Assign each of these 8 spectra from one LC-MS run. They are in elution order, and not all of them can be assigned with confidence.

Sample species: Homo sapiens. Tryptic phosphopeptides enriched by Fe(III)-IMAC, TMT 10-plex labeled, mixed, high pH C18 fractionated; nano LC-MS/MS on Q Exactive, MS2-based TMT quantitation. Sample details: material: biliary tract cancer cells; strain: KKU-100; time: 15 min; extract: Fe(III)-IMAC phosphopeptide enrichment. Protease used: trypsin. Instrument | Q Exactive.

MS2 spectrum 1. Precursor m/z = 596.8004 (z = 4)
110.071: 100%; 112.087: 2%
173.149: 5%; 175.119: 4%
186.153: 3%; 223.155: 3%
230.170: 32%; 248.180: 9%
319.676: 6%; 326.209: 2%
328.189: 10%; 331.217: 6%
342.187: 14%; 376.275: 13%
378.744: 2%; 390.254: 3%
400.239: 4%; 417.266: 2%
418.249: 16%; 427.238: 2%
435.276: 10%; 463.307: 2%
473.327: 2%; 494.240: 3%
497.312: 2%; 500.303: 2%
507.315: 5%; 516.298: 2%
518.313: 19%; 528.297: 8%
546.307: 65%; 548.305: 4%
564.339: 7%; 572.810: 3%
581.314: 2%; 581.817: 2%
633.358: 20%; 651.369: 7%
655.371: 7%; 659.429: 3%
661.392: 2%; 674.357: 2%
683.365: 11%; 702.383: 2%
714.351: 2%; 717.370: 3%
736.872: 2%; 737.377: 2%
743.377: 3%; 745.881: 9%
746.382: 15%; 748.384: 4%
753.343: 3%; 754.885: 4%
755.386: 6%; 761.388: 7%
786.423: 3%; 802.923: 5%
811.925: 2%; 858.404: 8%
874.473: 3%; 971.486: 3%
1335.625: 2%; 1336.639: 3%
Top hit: (tmt)-TSQHLGSGQS(ph)AVRN(deam)GSMK(tmt)
Reliability: 90%
Calculated mass: 2383.1721 Da
Measured neutral mass: 2383.172 Da
Interpreted peaks: 376.275 [y1], 507.315 [y2], 651.369 [y4], 331.217 [b1], 418.249 [b2], 546.307 [b3], 683.365 [b4], 342.187 [b4^2], 427.238 [b6^2], 633.358 [y4-H2O], 748.384 [y5-H2O], 581.314 [y9-H3PO4^2], 717.370 [y12-H3PO4^2], 745.881 [y13-H3PO4^2], 400.239 [b2-H2O], 528.297 [b3-H2O], 858.404 [b14-H2O^2], 390.254 [a2], 518.313 [a3], 655.371 [a4], 110.071 [H immonium], 112.087 [R-NH3 immonium], 230.170 [cleaved tag], 581.817 [y9-H3PO4^2 M+1], 746.382 [y13-H3PO4^2 M+1]

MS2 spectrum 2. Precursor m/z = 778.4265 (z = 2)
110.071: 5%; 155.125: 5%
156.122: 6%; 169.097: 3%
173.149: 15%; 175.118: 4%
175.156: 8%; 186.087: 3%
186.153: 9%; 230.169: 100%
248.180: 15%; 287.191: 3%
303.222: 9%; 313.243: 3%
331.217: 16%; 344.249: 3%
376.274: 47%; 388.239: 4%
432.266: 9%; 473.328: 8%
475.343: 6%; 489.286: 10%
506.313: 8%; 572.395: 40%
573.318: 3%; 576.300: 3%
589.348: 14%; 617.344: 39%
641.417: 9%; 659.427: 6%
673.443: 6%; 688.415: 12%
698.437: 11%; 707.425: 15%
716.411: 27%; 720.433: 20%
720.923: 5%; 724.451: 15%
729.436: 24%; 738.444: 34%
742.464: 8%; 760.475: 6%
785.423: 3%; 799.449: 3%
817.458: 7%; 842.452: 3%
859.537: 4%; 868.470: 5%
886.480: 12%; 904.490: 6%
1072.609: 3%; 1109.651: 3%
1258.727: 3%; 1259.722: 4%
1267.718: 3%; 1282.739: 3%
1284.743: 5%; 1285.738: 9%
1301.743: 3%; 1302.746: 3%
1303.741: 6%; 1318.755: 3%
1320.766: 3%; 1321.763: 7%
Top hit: (tmt)-TTGQVTS(ph)PVK(tmt)
Reliability: 95%
Calculated mass: 1554.8424 Da
Measured neutral mass: 1554.838 Da
Interpreted peaks: 376.274 [y1], 475.343 [y2], 572.395 [y3], 331.217 [b1], 432.266 [b2], 489.286 [b3], 617.344 [b4], 716.411 [b5], 817.458 [b6], 641.417 [y4-H3PO4], 742.464 [y5-H3PO4], 799.449 [b6-H2O], 886.480 [b7-H3PO4], 303.222 [a1], 589.348 [a4], 688.415 [a5], 729.436 [prec-H3PO4^2], 230.169 [cleaved tag]

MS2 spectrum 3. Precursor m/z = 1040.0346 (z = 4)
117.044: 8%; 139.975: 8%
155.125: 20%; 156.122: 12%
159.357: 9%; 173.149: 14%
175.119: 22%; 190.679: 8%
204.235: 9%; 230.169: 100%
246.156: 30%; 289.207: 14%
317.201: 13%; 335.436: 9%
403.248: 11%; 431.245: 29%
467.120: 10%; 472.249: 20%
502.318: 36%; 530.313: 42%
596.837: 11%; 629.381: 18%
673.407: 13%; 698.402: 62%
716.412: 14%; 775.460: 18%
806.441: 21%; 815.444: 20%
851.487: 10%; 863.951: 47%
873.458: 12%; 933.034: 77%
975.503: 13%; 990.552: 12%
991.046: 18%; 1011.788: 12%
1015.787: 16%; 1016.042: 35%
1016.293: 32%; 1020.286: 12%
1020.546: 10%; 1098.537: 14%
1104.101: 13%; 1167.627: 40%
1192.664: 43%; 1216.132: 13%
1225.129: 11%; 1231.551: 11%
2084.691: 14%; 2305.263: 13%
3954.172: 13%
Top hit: (tmt)-SNVVSPT(ph)K(tmt)NEDNGAPEN(deam)SVEK(tmt)PHEK(tmt)PEAR
Reliability: 60%
Close rivals: (tmt)-SNVVSPT(ph)K(tmt)NEDN(deam)GAPENSVEK(tmt)PHEK(tmt)PEAR, probability 25%
Measured neutral mass: 4156.109 Da
Interpreted peaks (best match): 175.119 [y1], 246.156 [y2], 472.249 [y4], 1192.664 [y8], 596.837 [y8^2], 775.460 [y9^2], 933.034 [y12^2], 990.552 [y13^2], 1167.627 [y17^2], 317.201 [b1], 431.245 [b2], 530.313 [b3], 629.381 [b4], 716.412 [b5], 1216.132 [y18-NH3^2], 698.402 [b5-H2O], 806.441 [b11-H3PO4^2], 289.207 [a1], 403.248 [a2], 502.318 [a3], 673.407 [SVEK(tmt) internal], 230.169 [cleaved tag], 991.046 [y13^2 M+1]

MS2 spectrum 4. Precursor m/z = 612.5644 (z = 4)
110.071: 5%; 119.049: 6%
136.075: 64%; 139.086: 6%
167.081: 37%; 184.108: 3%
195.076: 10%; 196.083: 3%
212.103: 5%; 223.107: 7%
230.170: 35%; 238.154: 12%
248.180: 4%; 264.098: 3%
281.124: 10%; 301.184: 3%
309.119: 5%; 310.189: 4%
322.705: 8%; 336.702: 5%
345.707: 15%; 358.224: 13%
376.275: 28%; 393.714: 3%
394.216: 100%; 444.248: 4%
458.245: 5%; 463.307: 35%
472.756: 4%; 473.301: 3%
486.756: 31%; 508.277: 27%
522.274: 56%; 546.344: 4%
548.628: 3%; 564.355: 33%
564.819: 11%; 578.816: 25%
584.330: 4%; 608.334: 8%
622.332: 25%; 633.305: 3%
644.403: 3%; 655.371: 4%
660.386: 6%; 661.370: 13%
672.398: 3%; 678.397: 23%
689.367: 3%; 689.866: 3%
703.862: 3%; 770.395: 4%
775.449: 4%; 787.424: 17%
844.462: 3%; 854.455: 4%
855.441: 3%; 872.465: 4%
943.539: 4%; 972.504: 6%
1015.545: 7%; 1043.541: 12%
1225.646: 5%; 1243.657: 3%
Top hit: (tmt)-RSQAN(deam)GAGALS(ph)YVSPNTSK(tmt)
Reliability: 90%
Calculated mass: 2446.2259 Da
Measured neutral mass: 2446.228 Da
Interpreted peaks: 376.275 [y1], 463.307 [y2], 564.355 [y3], 678.397 [y4], 775.449 [y5], 473.301 [b2], 301.184 [b3^2], 672.398 [b4], 336.702 [b4^2], 787.424 [b5], 394.216 [b5^2], 458.245 [b7^2], 972.504 [b8], 486.756 [b8^2], 1043.541 [b9], 522.274 [b9^2], 578.816 [b10^2], 546.344 [y3-H2O], 660.386 [y4-H2O], 661.370 [y4-NH3], 943.539 [y7-H2O], 584.330 [b3-NH3], 655.371 [b4-NH3], 770.395 [b5-NH3], 1225.646 [b11-H3PO4], 644.403 [a4], 1015.545 [a9], 184.108 [PN-CO internal], 212.103 [PN internal], 136.075 [Y immonium], 230.170 [cleaved tag]

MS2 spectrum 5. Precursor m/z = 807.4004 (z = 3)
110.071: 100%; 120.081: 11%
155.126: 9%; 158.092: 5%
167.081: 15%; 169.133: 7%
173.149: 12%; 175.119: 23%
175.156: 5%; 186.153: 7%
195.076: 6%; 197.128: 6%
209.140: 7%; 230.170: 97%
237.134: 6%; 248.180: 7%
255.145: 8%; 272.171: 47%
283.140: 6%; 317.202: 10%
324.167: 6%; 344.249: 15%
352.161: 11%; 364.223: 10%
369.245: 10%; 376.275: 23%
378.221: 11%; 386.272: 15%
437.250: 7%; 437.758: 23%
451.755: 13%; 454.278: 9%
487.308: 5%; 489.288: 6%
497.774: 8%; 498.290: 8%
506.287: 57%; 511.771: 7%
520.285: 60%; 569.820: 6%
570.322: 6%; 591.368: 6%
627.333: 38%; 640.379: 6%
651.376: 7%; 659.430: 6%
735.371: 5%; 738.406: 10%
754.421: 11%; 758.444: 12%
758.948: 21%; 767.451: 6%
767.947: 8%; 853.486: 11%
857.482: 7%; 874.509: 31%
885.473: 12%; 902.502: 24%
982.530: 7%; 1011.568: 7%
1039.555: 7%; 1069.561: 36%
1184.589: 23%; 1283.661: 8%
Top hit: (tmt)-RPGQSFHVN(deam)S(ph)EVNSVLSPR
Reliability: 60%
Close rivals: (tmt)-RPGQSFHVNSEVNSVLS(ph)PR selected as M+1, probability 25%
Measured neutral mass: 2419.179 Da
Interpreted peaks (best match): 175.119 [y1], 272.171 [y2], 386.272 [b1], 378.221 [b5^2], 902.502 [b6], 451.755 [b6^2], 1039.555 [b7], 520.285 [b7^2], 569.820 [b8^2], 627.333 [b9^2], 158.092 [y1-NH3], 255.145 [y2-NH3], 454.278 [y4-H2O], 640.379 [y6-H2O], 754.421 [y7-H2O], 853.486 [y8-H2O], 982.530 [y9-H2O], 1069.561 [y10-H3PO4], 1184.589 [y11-H3PO4], 1283.661 [y12-H3PO4], 651.376 [b4-NH3], 738.406 [b5-NH3], 885.473 [b6-NH3], 511.771 [b7-NH3^2], 874.509 [a6], 1011.568 [a7], 209.140 [HV-CO internal], 237.134 [HV internal], 283.140 [PGQ internal], 352.161 [HVN(deam) internal], 110.071 [H immonium], 120.081 [F immonium], 230.170 [cleaved tag], 570.322 [b8^2 M+1]

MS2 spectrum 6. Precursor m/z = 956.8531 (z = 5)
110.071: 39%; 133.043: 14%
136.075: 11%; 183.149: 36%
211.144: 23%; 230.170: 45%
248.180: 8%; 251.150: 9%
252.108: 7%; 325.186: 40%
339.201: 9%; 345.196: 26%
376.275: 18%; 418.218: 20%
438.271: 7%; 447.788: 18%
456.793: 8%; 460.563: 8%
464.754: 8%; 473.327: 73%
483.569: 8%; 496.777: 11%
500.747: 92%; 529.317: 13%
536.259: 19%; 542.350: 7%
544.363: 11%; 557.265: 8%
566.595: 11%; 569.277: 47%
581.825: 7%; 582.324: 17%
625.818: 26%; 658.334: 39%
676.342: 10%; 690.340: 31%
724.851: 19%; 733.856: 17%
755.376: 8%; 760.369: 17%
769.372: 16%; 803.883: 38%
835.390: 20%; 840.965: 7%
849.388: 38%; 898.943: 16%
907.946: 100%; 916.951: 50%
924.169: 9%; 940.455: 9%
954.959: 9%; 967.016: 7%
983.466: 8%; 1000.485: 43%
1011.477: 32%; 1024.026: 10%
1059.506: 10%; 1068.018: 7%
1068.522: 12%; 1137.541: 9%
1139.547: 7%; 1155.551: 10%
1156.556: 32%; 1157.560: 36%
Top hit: (tmt)-DREGPTDHLESAC(cam)PLNLPLQNNHT(ph)AADM(ox)YLSPVRS(ph)PK(tmt) selected as M+2
Reliability: 55%
Close rivals: (tmt)-DREGPTDHLESAC(cam)PLNLPLQNNHTAADM(ox)YLS(ph)PVRS(ph)PK(tmt) selected as M+2, probability 20%; (tmt)-DREGPTDHLESAC(cam)PLNLPLQNNHTAADM(ox)Y(ph)LSPVRS(ph)PK(tmt) selected as M+2, probability 5%
Same sequence; the site is what is uncertain.
Measured neutral mass: 4779.229 Da (M+2 peak)
Interpreted peaks (best match): 376.275 [y1], 473.327 [y2], 496.777 [y6^2], 345.196 [b1], 251.150 [b2^2], 1000.485 [b7], 500.747 [b7^2], 1137.541 [b8], 569.277 [b8^2], 625.818 [b9^2], 690.340 [b10^2], 460.563 [b10^3], 733.856 [b11^2], 769.372 [b12^2], 849.388 [b13^2], 566.595 [b13^3], 1011.477 [b16^2], 1068.018 [b17^2], 542.350 [y3-H3PO4], 447.788 [y6-H3PO4^2], 983.466 [b7-NH3], 724.851 [b11-H2O^2], 760.369 [b12-H2O^2], 1059.506 [b17-NH3^2], 183.149 [PL-CO internal], 211.144 [PL internal], 252.108 [NH internal], 325.186 [PLN internal], 339.201 [PLQ internal], 438.271 [PLNL internal], 110.071 [H immonium], 133.043 [C(cam) immonium], 136.075 [Y immonium], 230.170 [cleaved tag], 1068.522 [b17^2 M+1]

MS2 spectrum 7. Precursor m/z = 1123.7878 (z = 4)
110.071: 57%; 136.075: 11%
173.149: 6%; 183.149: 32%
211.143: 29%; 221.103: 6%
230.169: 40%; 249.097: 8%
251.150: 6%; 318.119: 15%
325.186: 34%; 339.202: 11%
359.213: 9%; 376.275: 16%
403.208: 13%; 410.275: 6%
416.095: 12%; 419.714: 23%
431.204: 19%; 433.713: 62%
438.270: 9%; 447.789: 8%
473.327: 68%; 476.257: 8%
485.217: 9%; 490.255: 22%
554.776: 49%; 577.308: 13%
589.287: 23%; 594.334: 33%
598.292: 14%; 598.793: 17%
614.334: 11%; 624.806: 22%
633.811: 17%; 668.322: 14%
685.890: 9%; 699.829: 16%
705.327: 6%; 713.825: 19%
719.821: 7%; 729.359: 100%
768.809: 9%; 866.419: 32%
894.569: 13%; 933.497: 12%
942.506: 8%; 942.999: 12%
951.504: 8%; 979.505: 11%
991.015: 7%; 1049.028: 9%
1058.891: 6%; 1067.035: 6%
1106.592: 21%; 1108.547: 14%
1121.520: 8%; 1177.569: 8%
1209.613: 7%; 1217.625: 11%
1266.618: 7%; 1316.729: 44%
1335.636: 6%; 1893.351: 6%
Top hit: (tmt)-EGPTDHLESAC(cam)PLNLPLQNNHTAADMYLS(ph)PVRS(ph)PK(tmt) selected as M+1
Reliability: 45%
Close rivals: (tmt)-EGPTDHLESAC(cam)PLNLPLQNNHTAADMY(ph)LSPVRS(ph)PK(tmt) selected as M+1, probability 15%; (tmt)-EGPTDHLESAC(cam)PLNLPLQNN(deam)HTAADMYLS(ph)PVRS(ph)PK(tmt), probability 10%; (tmt)-EGPTDHLESAC(cam)PLNLPLQN(deam)NHTAADMYLS(ph)PVRS(ph)PK(tmt), probability 10%
Measured neutral mass: 4491.122 Da (M+1 peak)
Interpreted peaks (best match): 376.275 [y1], 473.327 [y2], 359.213 [b1], 614.334 [b4], 729.359 [b5], 866.419 [b6], 433.713 [b6^2], 979.505 [b7], 490.255 [b7^2], 1108.547 [b8], 554.776 [b8^2], 598.292 [b9^2], 1266.618 [b10], 633.811 [b10^2], 713.825 [b11^2], 894.569 [y6-H3PO4], 447.789 [y6-H3PO4^2], 1177.569 [b9-H2O], 589.287 [b9-H2O^2], 624.806 [b10-H2O^2], 951.504 [a7], 183.149 [PL-CO internal], 211.143 [PL internal], 251.150 [HL internal], 325.186 [PLN internal], 339.202 [PLQ internal], 438.270 [PLNL internal], 485.217 [C(cam)PLN internal], 110.071 [H immonium], 136.075 [Y immonium], 230.169 [cleaved tag], 598.793 [b9^2 M+1]

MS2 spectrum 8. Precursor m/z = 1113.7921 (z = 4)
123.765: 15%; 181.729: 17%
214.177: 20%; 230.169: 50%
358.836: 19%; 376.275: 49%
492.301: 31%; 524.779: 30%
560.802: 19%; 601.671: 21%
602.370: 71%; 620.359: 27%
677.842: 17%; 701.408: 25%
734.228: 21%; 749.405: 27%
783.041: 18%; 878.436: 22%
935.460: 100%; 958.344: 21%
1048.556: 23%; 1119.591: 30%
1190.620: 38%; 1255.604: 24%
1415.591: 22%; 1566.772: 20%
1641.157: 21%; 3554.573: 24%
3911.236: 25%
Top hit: (tmt)-VYQEEGLAAVC(cam)TPALRPPS(ph)PGPVLSQAPEDEGGS(ph)PEK(tmt) selected as M+1
Reliability: 45%
Close rivals: (tmt)-VYQEEGLAAVC(cam)T(ph)PALRPPSPGPVLSQAPEDEGGS(ph)PEK(tmt) selected as M+1, probability 30%; (tmt)-VYQEEGLAAVC(cam)TPALRPPSPGPVLS(ph)QAPEDEGGS(ph)PEK(tmt) selected as M+1, probability 10%
Same sequence; the site is what is uncertain.
Measured neutral mass: 4451.139 Da (M+1 peak)
Interpreted peaks (best match): 376.275 [y1], 602.370 [y3], 492.301 [b2], 620.359 [b3], 749.405 [b4], 878.436 [b5], 935.460 [b6], 1048.556 [b7], 1119.591 [b8], 1190.620 [b9], 1255.604 [y10-H3PO4], 230.169 [cleaved tag]